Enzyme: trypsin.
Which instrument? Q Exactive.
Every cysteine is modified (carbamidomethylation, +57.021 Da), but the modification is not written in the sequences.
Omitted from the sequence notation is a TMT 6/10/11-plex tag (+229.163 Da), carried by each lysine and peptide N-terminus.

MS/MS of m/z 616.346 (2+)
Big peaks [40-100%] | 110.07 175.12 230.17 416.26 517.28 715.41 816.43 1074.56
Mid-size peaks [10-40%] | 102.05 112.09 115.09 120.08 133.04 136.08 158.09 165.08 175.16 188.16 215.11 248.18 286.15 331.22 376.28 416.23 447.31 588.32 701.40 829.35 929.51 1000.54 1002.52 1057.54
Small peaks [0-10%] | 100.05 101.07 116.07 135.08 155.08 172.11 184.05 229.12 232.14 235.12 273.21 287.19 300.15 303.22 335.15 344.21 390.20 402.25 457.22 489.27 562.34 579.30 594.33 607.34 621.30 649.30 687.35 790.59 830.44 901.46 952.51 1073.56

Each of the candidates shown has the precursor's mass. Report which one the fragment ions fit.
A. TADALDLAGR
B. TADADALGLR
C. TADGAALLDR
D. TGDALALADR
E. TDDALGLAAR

A = TADALDLAGR. Matched b and y ions: 14 for A, 8 for B, 7 for C, 3 for D and 3 for E.

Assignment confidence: 99%
Identified fragments:
112.09  R-NH3 immonium
158.09  y(1)-NH3
175.12  y(1)
215.11  y(2)-NH3
229.12  int. LD
230.17  cleaved tag
232.14  y(2)
286.15  y(3)-NH3
300.15  int. DAL
303.22  a(1)
331.22  b(1)
402.25  b(2)
416.26  y(4)
517.28  b(3)
588.32  b(4)
607.34  parent-H2O++
701.40  b(5)
715.41  y(7)
816.43  b(6)
830.44  y(8)
901.46  y(9)
929.51  b(7)
1000.54  b(8)